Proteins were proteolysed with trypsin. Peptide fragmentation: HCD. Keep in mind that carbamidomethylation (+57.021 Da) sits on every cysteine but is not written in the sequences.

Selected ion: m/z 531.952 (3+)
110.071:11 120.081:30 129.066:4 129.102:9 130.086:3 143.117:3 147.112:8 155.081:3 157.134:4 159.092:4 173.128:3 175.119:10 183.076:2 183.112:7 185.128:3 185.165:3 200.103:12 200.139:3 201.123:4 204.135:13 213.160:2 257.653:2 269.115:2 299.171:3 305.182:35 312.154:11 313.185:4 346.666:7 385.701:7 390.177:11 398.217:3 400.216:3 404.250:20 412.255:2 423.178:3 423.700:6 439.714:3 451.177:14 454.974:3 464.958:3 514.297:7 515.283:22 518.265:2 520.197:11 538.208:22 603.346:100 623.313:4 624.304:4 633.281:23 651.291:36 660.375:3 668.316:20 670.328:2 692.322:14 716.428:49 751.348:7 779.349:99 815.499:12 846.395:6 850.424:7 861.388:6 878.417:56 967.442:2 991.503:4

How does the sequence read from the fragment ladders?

Neutral mass 1592.834 Da (precursor m/z 531.952, 3+).

Start at 19.018 (water plus a proton) and follow the y series from the C-terminus:
y1 147.112: +128.094 = K
y2 204.135: +57.023 = G
y3 305.182: +101.047 = T
y4 404.250: +99.068 = V
y6 603.346: +199.096 = possibly A + Q
y7 716.428: +113.082 = L/I
y8 815.499: +99.071 = V
Difference between MH+ and the last y ion: 778.34 = unidentified residues

In the b series, reading runs from the N-terminus and begins at a proton (1.007):
b ion 183.076: +182.069 = unidentified residues
b ion 451.177: +268.101 = possibly H + M
b ion 538.208: +87.031 = S
b ion 651.291: +113.083 = L/I
b ion 779.349: +128.058 = Q
b ion 878.417: +99.068 = V
b ion 991.503: +113.086 = L/I

Combined: [182.069 Da][268.101 Da]SLQVL[199.096 Da]VTGK. These steps give only the mass of each gap. Each L may be isoleucine.

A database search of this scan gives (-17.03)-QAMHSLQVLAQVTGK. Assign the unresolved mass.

(-17.03)-QA weighs 182.069, for the gap of 182.069.
MH weighs 268.099, for the gap of 268.101.
AQ weighs 199.096, for the gap of 199.096.
The peptide's calculated mass is 1592.834 Da.

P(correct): 0.99
Annotated peaks:
imm(H)	110.071
y1-H2O	129.102
y1-NH3	130.086
y1	147.112
a2	155.081
internal LA-CO	157.134
internal SL-CO	173.128
b2	183.076
internal SL-H2O	183.112
internal LA	185.128
internal VL-CO	185.165
internal AQ	200.103
internal SL	201.123
y2	204.135
internal VL	213.160
y5-H2O++	257.653
internal AQV	299.171
y3	305.182
internal LAQ	313.185
b7++	390.177
internal AQVT	400.216
y4	404.250
internal QVLA	412.255
a4	423.178
b8++	439.714
b4	451.177
y5-H2O	514.297
y5-NH3	515.283
b5-H2O	520.197
b5	538.208
y6	603.346
b6-H2O	633.281
b6	651.291
y7	716.428
b7	779.349
y8	815.499
a8	850.424
b8-NH3	861.388
b8	878.417
b9	991.503